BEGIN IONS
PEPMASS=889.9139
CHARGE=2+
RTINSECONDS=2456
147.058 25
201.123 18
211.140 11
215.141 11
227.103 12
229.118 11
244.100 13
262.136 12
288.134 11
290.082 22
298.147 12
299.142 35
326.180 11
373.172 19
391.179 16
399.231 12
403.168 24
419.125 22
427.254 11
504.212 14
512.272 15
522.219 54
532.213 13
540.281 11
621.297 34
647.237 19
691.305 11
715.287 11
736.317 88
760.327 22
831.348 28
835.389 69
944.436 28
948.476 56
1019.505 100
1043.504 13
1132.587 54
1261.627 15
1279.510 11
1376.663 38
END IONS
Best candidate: DLC(pam)DELALVDVMEDK
P(correct): 99%
Molecular formula: C74H123N17O29S2 | Theoretical neutral mass: 1777.8114 Da | Precursor error: +1.0 ppm | Backbone bonds with an ion: 12 of 14 | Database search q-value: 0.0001 | Measured neutral mass: 1777.813 Da | Order not fixed by the main ion series: D1-L2, D14-K15
Labelled peaks: 1019.505 is y9; 736.317 is y6; 835.389 is y7; 948.476 is y8; 522.219 is y4; 1132.587 is y10; 1376.663 is y12; 621.297 is y5; 944.436 is b8; 831.348 is b7; 403.168 is b3; 419.125 is internal C(pam)DE; 760.327 is b6; 290.082 is internal C(pam)D; 647.237 is b5; 373.172 is y3-H2O; 201.123 is a2; 391.179 is y3; 1261.627 is y11; 504.212 is y4-H2O; 1043.504 is b9; 262.136 is y2; 427.254 is internal ELAL; 229.118 is b2

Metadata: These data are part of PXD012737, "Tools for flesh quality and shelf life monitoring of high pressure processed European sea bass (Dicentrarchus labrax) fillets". Derived from Dicentrarchus labrax. Recorded for this sample: run type: pooled QC. The digestion used trypsin. What were the spectra measured on? TripleTOF 5600.